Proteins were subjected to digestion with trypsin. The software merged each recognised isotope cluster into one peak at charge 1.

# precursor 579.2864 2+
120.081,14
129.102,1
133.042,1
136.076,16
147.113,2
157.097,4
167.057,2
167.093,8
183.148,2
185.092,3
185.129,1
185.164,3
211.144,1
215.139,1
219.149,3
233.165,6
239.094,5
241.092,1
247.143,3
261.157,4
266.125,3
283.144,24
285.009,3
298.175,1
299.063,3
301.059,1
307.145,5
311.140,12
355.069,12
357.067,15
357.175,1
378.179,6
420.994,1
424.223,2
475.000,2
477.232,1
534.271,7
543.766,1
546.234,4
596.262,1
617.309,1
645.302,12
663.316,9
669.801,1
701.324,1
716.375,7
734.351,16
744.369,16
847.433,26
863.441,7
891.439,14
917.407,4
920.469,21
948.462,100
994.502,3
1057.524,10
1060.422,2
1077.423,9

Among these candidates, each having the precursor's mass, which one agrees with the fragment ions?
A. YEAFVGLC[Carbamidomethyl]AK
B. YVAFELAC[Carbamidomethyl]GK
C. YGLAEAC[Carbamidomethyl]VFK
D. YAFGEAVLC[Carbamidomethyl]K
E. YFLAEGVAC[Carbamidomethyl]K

Best fit: E
The b and y ions that match come to 3 for A, 2 for B, 2 for C, 3 for D and 10 for E.

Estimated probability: 0.99
Interpreted peaks: {"Imm-F": 120.081, "y1-18": 129.102, "Imm-C(cam)": 133.042, "Imm-Y": 136.076, "y1": 147.113, "a2": 283.144, "y2": 307.145, "b2": 311.140, "int. AEGV": 357.175, "y3": 378.179, "b3": 424.223, "y5": 534.271, "y6-18": 645.302, "y6": 663.316, "y7": 734.351, "y8": 847.433, "y9": 994.502}